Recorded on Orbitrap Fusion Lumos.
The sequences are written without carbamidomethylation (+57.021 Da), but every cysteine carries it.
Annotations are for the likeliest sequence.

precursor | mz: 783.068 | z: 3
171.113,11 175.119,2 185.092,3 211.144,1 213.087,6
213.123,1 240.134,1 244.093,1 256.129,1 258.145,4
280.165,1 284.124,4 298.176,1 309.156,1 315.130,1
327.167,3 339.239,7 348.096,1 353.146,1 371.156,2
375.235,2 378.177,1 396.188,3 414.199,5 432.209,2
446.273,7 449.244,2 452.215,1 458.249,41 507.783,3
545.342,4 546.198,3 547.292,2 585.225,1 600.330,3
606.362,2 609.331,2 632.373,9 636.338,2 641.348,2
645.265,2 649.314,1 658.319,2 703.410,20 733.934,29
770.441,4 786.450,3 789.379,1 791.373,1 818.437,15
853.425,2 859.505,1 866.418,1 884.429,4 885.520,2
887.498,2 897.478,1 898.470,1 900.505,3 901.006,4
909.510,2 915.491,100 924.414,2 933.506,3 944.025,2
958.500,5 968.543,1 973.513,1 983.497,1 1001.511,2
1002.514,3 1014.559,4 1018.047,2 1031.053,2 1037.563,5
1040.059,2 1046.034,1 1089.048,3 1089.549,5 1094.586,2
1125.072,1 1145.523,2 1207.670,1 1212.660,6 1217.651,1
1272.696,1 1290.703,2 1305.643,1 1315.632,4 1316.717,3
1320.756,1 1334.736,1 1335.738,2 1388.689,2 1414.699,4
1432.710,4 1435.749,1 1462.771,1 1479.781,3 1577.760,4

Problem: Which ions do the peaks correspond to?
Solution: {"915.49": "y9", "458.25": "y9²⁺", "703.41": "y7", "818.44": "y8", "171.11": "b2", "632.37": "y6", "339.24": "internal PLK", "446.27": "y4", "213.09": "internal PD", "1212.66": "y12", "958.50": "y18²⁺", "1089.55": "y21²⁺ 13C", "1037.56": "b11-H3PO4", "414.20": "b5-H2O", "1014.56": "y10", "1432.71": "b14", "545.34": "y5", "258.15": "b3", "770.44": "b8", "284.12": "internal PDA", "1414.70": "b14-H2O", "1315.63": "b13-H2O", "1577.76": "y15", "327.17": "b4-H2O", "1089.05": "y21²⁺", "1479.78": "y15-H3PO4", "185.09": "internal SP", "507.78": "y10²⁺", "432.21": "b5", "175.12": "y1", "375.24": "y3", "658.32": "b13-H2O²⁺", "1335.74": "b14-H3PO4 13C", "909.51": "y18-H3PO4²⁺", "449.24": "y9-H2O²⁺", "641.35": "y13-H3PO4²⁺", "1040.06": "y21-H3PO4²⁺", "371.16": "internal PDAS", "853.43": "y16²⁺", "897.48": "y9-H2O", "789.38": "y15²⁺", "280.17": "internal SPL-H2O", "1334.74": "b14-H3PO4", "240.13": "b3-H2O", "968.54": "b10", "898.47": "y9-NH3", "211.14": "internal PL", "298.18": "internal SPL"}

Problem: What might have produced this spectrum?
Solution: VASSSPLKPTS(ph)PTVPDASVASLR (prob. 0.98)

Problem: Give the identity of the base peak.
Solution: The ion at m/z 915.491 is y9, corresponding to the last 9 residues (PDASVASLR), charge 1+.

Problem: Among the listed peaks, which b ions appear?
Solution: b2, b3, b5, b8, b10 and b14.

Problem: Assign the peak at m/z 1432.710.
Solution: The ion b14 gives the peak at m/z 1432.710; it corresponds to the first 14 residues (VASSSPLKPTSPTV), charge 1+.

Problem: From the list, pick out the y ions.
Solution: y1, y3, y4, y5, y6, y7, y8, y9, y10, y12, y15, y16, y18 and y21.